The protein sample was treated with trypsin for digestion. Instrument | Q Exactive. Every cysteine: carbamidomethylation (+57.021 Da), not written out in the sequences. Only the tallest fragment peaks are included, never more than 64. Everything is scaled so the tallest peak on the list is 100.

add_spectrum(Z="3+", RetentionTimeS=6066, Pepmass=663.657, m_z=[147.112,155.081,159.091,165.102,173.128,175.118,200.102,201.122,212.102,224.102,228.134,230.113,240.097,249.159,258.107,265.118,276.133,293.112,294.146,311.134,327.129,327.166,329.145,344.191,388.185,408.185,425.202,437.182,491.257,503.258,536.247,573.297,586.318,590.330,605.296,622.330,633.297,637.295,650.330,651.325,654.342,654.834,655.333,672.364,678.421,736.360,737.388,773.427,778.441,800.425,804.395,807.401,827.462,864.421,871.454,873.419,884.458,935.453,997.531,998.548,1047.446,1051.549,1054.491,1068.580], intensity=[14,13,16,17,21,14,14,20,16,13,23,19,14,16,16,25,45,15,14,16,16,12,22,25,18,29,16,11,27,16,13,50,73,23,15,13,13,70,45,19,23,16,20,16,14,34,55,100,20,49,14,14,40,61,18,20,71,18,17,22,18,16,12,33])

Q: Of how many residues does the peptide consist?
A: It has 18 residues.

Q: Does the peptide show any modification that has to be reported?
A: Yes, it bears oxidation on M17.

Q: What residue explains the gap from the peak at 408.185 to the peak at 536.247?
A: Difference 128.062, in line with glutamine (Q) (residue mass 128.059).

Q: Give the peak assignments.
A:
mz,ion
147.112,y1
294.146,y2
408.185,y3
536.247,y4
637.295,y5
736.360,y6
807.401,y7
864.421,y8
935.453,y9
276.133,b2
503.258,b4
650.330,b5
804.395,b7
1054.491,b9
344.191,y3-64
573.297,y5-64
672.364,y6-64
800.425,y8-64
871.454,y9-64
633.297,b5-17
873.419,b8-18
622.330,a5
200.102,int AGA
228.134,int GAV

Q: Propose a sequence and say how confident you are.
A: FQLNFPGSYAGAVTQNM[+15.9949]K
Posterior probability: 99%
Runners-up: nothing close
Another precursor seems to contribute: QEAIFFVAGTSR, 2+, precursor 663.34. Ions: y1 175.118, b2 258.107, b3 329.145, y5 491.257, y7 737.388, y8 884.458, y10 1068.580